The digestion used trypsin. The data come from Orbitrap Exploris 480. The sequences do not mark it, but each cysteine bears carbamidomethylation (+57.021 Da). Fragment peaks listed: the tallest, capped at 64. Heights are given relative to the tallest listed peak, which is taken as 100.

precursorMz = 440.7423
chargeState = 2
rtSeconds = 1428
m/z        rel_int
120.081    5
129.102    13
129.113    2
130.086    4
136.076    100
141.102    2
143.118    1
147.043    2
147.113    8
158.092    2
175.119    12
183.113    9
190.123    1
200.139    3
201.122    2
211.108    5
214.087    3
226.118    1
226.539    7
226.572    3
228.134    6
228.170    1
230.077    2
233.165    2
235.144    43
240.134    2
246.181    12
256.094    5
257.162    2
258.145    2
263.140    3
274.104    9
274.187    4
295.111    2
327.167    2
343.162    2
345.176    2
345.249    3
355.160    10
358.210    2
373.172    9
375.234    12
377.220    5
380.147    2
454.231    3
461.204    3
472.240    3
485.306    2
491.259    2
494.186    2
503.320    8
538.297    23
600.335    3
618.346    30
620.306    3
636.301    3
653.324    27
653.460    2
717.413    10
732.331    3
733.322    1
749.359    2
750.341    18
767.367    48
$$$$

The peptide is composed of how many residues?
8 amino acid residues.

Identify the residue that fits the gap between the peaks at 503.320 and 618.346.
The gap is 115.026, which matches aspartate (D), residue mass 115.027.

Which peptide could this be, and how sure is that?
YVDGTVVK (prob. 0.99)

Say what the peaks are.
y1-H2O at 129.10, y1-NH3 at 130.09, immonium Y at 136.08, y1 at 147.11, internal-TV-H2O at 183.11, internal-TV at 201.12, y2-H2O at 228.17, a2 at 235.14, internal-GTV-H2O at 240.13, y2 at 246.18, internal-DGT-H2O at 256.09, internal-GTV at 258.15, b2 at 263.14, internal-DGT at 274.10, y3 at 345.25, internal-VDGT at 373.17, y5-H2O at 485.31, y5 at 503.32, y6-H2O at 600.34, y6 at 618.35, y7 at 717.41
Probable second peptide in the scan: INDYTVR/2 at m/z 440.73, with y1 at 175.12, b2 at 228.13, y2 at 274.19, b3 at 343.16, y3 at 375.23, y4 at 538.30, y5 at 653.32, y6 at 767.37